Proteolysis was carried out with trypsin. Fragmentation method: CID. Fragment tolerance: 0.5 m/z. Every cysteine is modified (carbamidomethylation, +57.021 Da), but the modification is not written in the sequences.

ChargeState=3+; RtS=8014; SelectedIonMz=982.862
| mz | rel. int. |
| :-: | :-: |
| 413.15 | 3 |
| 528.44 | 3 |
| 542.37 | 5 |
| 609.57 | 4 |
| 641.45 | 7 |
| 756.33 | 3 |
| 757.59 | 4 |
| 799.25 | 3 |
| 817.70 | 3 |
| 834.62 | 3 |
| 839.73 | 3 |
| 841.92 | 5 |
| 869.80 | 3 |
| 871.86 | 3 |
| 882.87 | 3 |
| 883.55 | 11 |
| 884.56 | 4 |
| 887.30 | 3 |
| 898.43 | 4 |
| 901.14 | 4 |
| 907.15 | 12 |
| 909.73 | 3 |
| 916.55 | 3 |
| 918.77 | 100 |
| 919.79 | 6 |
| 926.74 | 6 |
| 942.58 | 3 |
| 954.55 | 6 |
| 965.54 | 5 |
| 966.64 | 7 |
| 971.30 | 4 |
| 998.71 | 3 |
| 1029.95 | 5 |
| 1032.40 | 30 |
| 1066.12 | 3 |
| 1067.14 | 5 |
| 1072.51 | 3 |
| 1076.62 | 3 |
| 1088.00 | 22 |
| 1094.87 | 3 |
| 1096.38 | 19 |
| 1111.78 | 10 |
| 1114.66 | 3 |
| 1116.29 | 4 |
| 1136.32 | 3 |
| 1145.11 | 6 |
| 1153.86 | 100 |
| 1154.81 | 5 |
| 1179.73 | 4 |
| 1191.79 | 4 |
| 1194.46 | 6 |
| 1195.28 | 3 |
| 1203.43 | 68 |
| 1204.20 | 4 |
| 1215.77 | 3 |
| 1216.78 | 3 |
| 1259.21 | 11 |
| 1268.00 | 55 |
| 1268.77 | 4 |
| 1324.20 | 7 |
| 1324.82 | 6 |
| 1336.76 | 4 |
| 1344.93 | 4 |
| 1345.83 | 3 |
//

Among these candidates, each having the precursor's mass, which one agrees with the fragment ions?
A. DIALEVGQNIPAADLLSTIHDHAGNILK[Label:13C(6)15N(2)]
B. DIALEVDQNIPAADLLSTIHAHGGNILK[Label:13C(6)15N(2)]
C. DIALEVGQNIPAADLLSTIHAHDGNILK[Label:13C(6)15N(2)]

B, that is, DIALEVDQNIPAADLLSTIHAHGGNILK[Label:13C(6)15N(2)]. b and y ions matched in the spectrum: 7 for A, 21 for B and 8 for C.

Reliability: secure
Assignments:
ion	m/z
b5	542.37
y6	609.57
b6	641.45
b7	756.33
y8	817.70
y16^2	834.62
y25^3	883.55
y26^3	907.15
y18^2	918.77
y9	954.55
y20^2	1032.40
y21-NH3^2	1088.00
y21^2	1096.38
b10	1111.78
y22^2	1153.86
y23^2	1203.43
y24^2	1268.00